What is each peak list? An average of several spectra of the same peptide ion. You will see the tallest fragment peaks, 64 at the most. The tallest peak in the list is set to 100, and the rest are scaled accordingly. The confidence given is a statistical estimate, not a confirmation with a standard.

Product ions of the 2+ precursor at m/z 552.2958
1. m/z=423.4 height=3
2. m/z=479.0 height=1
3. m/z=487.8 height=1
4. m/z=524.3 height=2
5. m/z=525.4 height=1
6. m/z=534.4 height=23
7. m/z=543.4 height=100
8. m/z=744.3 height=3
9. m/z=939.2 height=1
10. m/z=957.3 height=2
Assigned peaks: y6 744.3 | y7++ +T 423.4 | p-H2O++ 543.4
Candidate: EETPHLIHK
Estimated probability: 99%
Runners-up: nothing close
Modified residues: none; Elemental formula: C49H78N14O15; Cleavages seen: 2 of 8

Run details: Derived from Escherichia coli. Precursor fragmentation: CID. Fragment masses are of low resolution, good to about 0.5 m/z.